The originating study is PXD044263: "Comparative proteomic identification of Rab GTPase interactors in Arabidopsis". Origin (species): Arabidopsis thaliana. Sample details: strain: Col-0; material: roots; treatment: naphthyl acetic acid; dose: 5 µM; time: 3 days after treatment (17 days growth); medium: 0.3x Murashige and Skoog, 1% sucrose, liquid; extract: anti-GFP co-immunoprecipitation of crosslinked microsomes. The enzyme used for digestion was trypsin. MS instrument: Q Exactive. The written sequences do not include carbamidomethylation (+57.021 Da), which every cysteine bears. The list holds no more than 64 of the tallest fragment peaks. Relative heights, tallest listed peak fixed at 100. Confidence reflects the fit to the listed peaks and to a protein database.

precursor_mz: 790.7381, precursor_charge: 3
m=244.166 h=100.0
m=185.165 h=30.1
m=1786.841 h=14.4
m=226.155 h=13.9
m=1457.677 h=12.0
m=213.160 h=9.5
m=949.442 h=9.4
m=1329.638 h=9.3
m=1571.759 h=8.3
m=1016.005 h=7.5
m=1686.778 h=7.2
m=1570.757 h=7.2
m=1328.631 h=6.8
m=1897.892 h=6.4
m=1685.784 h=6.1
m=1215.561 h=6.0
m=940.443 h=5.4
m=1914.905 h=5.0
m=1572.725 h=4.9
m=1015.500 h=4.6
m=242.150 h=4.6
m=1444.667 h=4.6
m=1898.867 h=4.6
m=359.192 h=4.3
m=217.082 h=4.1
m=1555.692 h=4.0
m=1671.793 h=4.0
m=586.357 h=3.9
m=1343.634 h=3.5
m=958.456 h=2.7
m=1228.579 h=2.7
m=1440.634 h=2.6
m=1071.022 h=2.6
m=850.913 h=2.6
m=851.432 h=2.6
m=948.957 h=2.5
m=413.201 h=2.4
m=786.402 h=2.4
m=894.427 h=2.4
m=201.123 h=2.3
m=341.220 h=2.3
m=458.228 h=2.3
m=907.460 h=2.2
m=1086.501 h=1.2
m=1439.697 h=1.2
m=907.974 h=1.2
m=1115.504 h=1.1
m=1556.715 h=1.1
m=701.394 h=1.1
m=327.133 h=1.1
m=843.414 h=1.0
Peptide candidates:
1) VLQTDIELEERVEDDVKDPK 0.70
2) VLQTDLELEERVEDDVKDPK 0.20
These differ only by I and L, which have the same mass.
Fragment ions, assuming the first:
a2+: 185.165
b2+: 213.160
internal TD: 217.082
y2-H2O+: 226.155
internal LQ: 242.150
y2+: 244.166
b3+: 341.220
y3+: 359.192
internal LQTD: 458.228
y5+: 586.357
y6+: 701.394
y13++: 786.402
y14++: 850.913
y15++: 907.460
y17++: 1015.500
y17++ isotope: 1016.005
y18-NH3++: 1071.022